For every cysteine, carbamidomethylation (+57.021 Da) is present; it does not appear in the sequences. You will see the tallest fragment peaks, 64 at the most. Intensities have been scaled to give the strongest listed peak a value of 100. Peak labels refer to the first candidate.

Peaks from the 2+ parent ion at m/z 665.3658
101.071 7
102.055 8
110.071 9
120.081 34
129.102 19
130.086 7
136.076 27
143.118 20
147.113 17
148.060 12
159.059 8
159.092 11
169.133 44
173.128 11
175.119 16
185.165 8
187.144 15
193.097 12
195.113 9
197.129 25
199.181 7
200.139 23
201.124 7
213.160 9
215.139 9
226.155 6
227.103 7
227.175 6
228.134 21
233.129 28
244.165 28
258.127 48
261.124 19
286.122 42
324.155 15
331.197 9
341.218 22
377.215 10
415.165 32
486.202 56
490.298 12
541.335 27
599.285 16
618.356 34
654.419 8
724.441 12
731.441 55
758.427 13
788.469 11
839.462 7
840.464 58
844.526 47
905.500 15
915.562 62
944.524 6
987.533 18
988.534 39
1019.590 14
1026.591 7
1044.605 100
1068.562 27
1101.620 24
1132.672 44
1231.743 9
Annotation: {"Imm-Q": 101.07, "Imm-E": 102.06, "y1": 175.12, "a2": 258.13, "b2": 286.12, "y3": 377.22, "b3": 415.17, "b4": 486.20, "y4": 490.30, "b5": 599.29, "y5": 618.36, "y6": 731.44, "y7": 844.53, "y8": 915.56, "y9-H2O": 1026.59, "y9": 1044.61}
Proposed sequence: [Delta:H(2)C(2)]-VCEALLQITTR
Assignment confidence: 0.90
Mass error: +3.6 ppm
Bonds covered: 8 of 10
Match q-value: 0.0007

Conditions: This sample is of Nicotiana benthamiana origin. Conditions of this sample: material: leaf nuclear fractions and isolated Cajal bodies; extract: fluorescence-activated sorted nuclei and particles, crosslink reversed; method: label-free, Orbitrap Exploris 480, top20 HCD; pooled peak list. Protein digestion was performed with trypsin. The software merged each recognised isotope cluster into one peak at charge 1.